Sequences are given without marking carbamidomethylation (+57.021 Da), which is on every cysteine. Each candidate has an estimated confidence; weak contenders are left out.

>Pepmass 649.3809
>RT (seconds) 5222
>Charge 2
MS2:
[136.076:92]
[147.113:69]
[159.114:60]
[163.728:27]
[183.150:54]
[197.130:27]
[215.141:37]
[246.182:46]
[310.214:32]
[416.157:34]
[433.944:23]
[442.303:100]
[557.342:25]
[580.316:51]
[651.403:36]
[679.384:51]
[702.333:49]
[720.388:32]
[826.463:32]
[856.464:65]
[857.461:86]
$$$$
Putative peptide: LTLLHYDPVVK, 99%
Precursor error: +2.4 ppm; From protein: Large ribosomal subunit protein bL33m (MRPL33, O75394); Residues: 41-51; Species: Homo sapiens; Neutral mass: 1296.747 Da; Order taken from the database: L1-T2, Y6-D7, P8-V9
Fragment ions: 136.08 Y immonium, 147.11 y1, 197.13 b2-H2O, 215.14 b2, 246.18 y2, 310.21 b3-H2O, 416.16 internal HYD, 442.30 y4, 720.39 y6, 856.46 b7, 857.46 y7

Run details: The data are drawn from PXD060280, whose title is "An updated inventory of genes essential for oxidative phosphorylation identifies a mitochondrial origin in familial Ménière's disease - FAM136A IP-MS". Organism(s): Homo sapiens. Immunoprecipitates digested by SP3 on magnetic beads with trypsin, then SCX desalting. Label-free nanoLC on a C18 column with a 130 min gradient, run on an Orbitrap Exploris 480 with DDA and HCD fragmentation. Digestion: trypsin. Mass spectrometer Orbitrap Exploris 480, fragmentation HCD.